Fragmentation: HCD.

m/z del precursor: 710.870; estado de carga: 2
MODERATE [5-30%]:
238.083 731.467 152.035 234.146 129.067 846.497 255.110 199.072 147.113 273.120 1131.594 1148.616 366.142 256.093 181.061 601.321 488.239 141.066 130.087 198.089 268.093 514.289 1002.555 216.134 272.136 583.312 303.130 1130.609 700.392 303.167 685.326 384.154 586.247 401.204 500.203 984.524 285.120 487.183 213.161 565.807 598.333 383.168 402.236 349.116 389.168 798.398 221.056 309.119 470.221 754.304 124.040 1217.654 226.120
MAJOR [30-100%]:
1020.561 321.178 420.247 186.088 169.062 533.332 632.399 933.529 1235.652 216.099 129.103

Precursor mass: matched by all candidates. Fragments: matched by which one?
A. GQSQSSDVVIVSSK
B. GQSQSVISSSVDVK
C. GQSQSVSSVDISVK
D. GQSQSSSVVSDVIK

A
Compare the matched b and y ions: 14 for A, 7 for B, 7 for C and 8 for D.

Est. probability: 0.99
Matched peaks: {"129.10": "y1-H2O+", "130.09": "y1-NH3+", "147.11": "y1+", "169.06": "b2-NH3+", "186.09": "b2+", "198.09": "internal-QS-H2O", "213.16": "internal-VI", "216.10": "internal-QS", "216.13": "y2-H2O+", "234.15": "y2+", "255.11": "b3-H2O+", "256.09": "b3-NH3+", "273.12": "b3+", "285.12": "internal-SQS-H2O", "303.13": "internal-SQS", "303.17": "y3-H2O+", "321.18": "y3+", "383.17": "b4-H2O+", "384.15": "b4-NH3+", "389.17": "internal-SSDV", "401.20": "internal-SDVV", "402.24": "y4-H2O+", "420.25": "y4+", "533.33": "y5+", "565.81": "y11-H2O++", "632.40": "y6+", "731.47": "y7+", "846.50": "y8+", "933.53": "y9+", "1002.56": "y10-H2O+", "1020.56": "y10+", "1130.61": "y11-H2O+", "1131.59": "y11-NH3+", "1148.62": "y11+", "1235.65": "y12+"}